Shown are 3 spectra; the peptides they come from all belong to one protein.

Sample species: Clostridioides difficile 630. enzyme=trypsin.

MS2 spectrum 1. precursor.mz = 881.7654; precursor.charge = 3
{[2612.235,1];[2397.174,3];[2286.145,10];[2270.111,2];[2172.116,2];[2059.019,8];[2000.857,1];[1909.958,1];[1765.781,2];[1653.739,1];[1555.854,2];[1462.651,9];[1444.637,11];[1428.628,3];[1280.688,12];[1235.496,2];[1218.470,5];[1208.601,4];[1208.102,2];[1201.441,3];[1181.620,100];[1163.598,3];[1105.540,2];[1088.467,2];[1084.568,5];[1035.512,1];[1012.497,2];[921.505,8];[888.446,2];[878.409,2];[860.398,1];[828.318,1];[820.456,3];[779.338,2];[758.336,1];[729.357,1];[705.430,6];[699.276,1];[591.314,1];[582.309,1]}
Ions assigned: y6 705.430 | y7 +D 820.456 | y8 +T 921.505 | y9 +Y 1084.568 | y10 +P 1181.620 | y10++ 591.314 | y11 +V 1280.688 | y13 +FK 1555.854 | y17 2059.019 | y18 +L 2172.116 | y19 +N 2286.145 | y20++ +E 1208.102 | b10 1235.496 | b12 +KV 1462.651 | y10-H2O++ 582.309 | y16-H2O 1909.958 | y20-H2O 2397.174 | b6-NH3 699.276 | b7-NH3 828.318 | b10-NH3 1218.470 | y20++ M+1 1208.601
Sequence: NNENLMEQDFKVPYTDAINIFK
Certainty: high, 99%

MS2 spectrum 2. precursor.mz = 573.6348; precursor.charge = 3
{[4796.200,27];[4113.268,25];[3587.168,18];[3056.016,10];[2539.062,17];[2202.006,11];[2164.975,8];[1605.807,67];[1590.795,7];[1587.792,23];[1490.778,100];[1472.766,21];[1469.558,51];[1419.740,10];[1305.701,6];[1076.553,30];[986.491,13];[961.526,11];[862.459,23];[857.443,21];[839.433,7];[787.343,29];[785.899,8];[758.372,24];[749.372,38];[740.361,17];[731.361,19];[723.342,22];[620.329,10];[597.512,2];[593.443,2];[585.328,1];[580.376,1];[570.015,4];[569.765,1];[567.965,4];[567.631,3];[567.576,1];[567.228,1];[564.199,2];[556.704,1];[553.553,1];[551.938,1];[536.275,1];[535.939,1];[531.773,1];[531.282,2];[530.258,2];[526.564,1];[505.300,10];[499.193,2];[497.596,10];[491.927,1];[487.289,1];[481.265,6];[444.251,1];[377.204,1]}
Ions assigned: y3 +TEK 377.204 | y4 +K 505.300 | y5 +D 620.329 | y6 +E 749.372 | y7 +L 862.459 | y8 +V 961.526 | y8++ 481.265 | y9 +D 1076.553 | y11 +TK 1305.701 | y12 +N 1419.740 | y13 +A 1490.778 | y13+++ 497.596 | y14 +D 1605.807 | y14+++ 535.939 | b7 758.372 | b8 +V 857.443 | y4-H2O 487.289 | y6-H2O 731.361 | y13-H2O 1472.766 | y14-H2O 1587.792 | b7-H2O 740.361 | b8-H2O 839.433 | p-H2O+++ 567.631 | p-NH3+++ 567.965 | int(TKDV) 444.251 | y14+++ M+1 536.275
Sequence: IDANTKDVLEDKTEK
Certainty: high, 99%

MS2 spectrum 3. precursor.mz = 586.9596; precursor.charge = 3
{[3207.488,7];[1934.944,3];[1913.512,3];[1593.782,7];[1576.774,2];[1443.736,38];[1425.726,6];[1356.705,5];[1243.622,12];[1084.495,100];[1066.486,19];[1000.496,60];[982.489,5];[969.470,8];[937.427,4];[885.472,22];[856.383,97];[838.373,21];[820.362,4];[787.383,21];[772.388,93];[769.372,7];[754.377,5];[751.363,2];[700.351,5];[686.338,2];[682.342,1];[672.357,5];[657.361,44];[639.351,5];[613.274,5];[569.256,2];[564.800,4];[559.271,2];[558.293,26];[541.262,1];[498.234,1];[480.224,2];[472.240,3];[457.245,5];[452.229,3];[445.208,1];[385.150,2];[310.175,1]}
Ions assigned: y2 +YK 310.175 | y3 +F 457.245 | y4 +T 558.293 | y5 +V 657.361 | y6 +D 772.388 | y7 +L 885.472 | y8 +D 1000.496 | y9++ +K 564.800 | y10 +D 1243.622 | y11 +L 1356.705 | y12 +S 1443.736 | y4-NH3 541.262 | y5-H2O 639.351 | y6-H2O 754.377 | y8-H2O 982.489 | y12-H2O 1425.726 | b3-H2O 385.150 | b4-H2O 498.234 | b7-H2O 856.383 | b8-H2O 969.470 | b9-H2O 1084.495 | int(LDKD) 472.240
Sequence: EWSLDKDLDVTFYK
Certainty: high, 99%

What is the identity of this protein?
Peptidase propeptide and ypeb domain protein (CD630_16220, Q186H8).

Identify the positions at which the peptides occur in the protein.
NNENLMEQDFKVPYTDAINIFK (52-73), IDANTKDVLEDKTEK (110-124), EWSLDKDLDVTFYK (164-177).

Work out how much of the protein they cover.
25% of the sequence (51 out of 205 residues).